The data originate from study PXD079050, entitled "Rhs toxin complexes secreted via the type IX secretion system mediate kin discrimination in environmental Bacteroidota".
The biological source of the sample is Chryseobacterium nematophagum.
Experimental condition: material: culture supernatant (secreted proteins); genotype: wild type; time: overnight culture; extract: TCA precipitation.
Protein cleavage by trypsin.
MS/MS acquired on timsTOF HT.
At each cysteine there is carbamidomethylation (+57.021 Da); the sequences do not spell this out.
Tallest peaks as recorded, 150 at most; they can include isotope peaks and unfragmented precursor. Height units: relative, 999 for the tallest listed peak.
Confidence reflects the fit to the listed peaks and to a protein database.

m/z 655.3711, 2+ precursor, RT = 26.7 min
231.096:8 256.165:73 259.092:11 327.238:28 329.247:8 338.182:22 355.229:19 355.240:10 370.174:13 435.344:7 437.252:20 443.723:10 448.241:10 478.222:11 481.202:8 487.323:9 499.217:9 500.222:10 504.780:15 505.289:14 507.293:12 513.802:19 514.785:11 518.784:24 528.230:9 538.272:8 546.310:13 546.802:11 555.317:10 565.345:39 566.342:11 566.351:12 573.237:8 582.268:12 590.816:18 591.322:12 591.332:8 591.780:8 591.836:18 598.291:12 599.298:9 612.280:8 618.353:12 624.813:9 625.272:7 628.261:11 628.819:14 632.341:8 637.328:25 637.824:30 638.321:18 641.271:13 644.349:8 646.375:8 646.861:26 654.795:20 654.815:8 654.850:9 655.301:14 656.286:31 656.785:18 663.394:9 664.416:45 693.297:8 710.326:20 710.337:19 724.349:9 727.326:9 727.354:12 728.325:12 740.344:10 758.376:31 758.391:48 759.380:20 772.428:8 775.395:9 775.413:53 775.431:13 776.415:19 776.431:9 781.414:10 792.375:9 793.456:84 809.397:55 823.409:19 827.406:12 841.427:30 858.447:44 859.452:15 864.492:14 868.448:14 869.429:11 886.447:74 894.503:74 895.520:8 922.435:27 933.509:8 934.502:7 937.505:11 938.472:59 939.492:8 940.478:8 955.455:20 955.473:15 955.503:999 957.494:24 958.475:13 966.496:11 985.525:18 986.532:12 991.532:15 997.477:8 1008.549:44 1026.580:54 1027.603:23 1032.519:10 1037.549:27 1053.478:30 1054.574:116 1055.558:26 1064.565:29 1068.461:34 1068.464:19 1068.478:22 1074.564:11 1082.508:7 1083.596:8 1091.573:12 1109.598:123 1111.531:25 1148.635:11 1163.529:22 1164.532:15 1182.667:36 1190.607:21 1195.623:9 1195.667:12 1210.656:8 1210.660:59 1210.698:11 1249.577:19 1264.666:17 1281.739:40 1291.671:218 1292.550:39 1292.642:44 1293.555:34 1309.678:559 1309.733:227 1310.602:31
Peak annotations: b3 (256.165) | a4 (327.238) | y2 (338.182) | b4 (355.229) | y8-H2O 2+ (518.784) | precursor-NH3 2+ (646.861) | y6-H2O (809.397) | y6 (827.406) | y7-NH3 (938.472) | y7 (955.503) | y8-NH3 (1037.549) | y8 (1054.574) | y10 (1210.660) | precursor (1309.733)
Potential peptides:
- VGVVKLFDNYR (high, 98%)
Molecular formula: C61H96N16O16; Calculated mass: 1308.7190 Da; Mass error: +6.6 ppm; Matched intensity: 35%; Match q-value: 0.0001; Protein match: Thiol-activated cytolysin (D1632_06060, A0A3M7L8V3); Residues: 472-482; Protein's organism: Chryseobacterium nematophagum; Neutral mass: 1308.728 Da; Order taken from the database: G2-V3, L6-N9, Y10-R11